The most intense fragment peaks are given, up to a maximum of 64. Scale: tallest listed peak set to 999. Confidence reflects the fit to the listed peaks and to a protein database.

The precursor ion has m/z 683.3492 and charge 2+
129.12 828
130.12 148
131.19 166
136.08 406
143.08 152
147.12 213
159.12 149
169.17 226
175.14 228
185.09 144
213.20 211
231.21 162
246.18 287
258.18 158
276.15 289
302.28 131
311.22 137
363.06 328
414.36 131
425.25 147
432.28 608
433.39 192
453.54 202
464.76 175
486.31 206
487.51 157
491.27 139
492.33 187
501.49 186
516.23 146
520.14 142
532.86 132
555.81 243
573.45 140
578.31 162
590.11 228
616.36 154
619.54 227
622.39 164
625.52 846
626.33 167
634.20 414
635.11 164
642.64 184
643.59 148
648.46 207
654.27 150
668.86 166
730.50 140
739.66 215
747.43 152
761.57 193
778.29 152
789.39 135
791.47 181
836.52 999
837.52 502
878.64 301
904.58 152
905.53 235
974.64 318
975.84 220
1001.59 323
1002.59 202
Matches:
  KFSS[+79.9663]PPPLAVSR (prob. 90%)
  KFS[+79.9663]SPPPLAVSR (prob. 5%)
Same sequence; the site is what is uncertain.
Modified residues: phosphorylation on S4 | Monoisotopic mass: 1364.6854 Da | Protein match: Ras-specific guanine nucleotide-releasing factor 2 (RASGRF2, O14827) | Protein positions: 724-735 | Protein's organism: Homo sapiens
Peaks accounted for, assuming the first: 175.14 [y(1)] | 258.18 [b(2)-18] | 276.15 [b(2)] | 363.06 [b(3) or b(6)^2] | 432.28 [y(4) or b(4)-98] | 619.54 [y(11)^2] | 634.20 [prec-98^2] | 836.52 [y(8)] | 837.52 [y(8) 13C] | 905.53 [y(9)-98]

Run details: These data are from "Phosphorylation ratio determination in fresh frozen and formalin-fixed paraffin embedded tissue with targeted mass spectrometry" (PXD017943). Taxonomy: Homo sapiens. Conditions of this sample: material: fresh frozen brain tissue; clinical group: normal brain. Data were collected on Orbitrap Fusion Lumos. Low-resolution MS/MS; allow 0.5 m/z on fragment masses.